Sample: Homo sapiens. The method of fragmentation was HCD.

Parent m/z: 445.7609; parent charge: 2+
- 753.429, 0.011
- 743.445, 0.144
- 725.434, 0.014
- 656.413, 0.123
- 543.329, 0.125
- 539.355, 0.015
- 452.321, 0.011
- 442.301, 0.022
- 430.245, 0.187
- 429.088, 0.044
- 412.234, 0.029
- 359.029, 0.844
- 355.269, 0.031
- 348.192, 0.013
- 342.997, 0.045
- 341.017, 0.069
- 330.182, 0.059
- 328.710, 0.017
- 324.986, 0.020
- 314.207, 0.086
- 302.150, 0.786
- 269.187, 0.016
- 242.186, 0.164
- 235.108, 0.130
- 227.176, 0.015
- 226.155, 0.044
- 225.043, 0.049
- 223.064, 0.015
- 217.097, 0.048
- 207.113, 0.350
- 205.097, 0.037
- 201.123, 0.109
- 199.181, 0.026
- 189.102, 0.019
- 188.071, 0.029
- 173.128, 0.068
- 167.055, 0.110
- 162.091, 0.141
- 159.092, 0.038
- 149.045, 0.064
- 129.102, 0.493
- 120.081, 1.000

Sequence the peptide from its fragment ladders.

Precursor neutral mass is 889.507 Da (m/z 445.7609, charge state 2+).

Stepping through the y ions from the C-terminus, beginning from water plus a proton (19.018):
y1 205.097: +186.079 = W
y2 302.150: +97.053 = P
y3 430.245: +128.095 = K
y4 543.329: +113.084 = L/I
y5 656.413: +113.084 = L/I
y6 743.445: +87.032 = S
Subtracting the last y ion from MH+: 147.07 = F

b ladder (N-terminus first), start = proton (1.007):
b2 235.108: +234.101 = a gap consistent with A + Y, or F + S, or H + P
b3 348.192: +113.084 = L/I

The assignment is FSLLKPW, and calculation gives its mass as 889.506 Da. These steps cannot tell L from I.

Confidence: firm, 99%
Fragment matches: y1 = 205.097, y2 = 302.150, y3 = 430.245, y4 = 543.329, y5 = 656.413, y5^2 = 328.710, y6 = 743.445, b2 = 235.108, b3 = 348.192, y3-H2O = 412.234, y6-H2O = 725.434, b2-H2O = 217.097, b3-H2O = 330.182, a2 = 207.113, internal SL-CO = 173.128, internal LL-CO = 199.181, internal SL = 201.123, internal KP = 226.155, internal LL = 227.176, internal LK = 242.186, internal SLL = 314.207, internal LLK = 355.269, internal SLLK = 442.301, internal LLKP = 452.321, immonium F = 120.081, immonium W = 159.092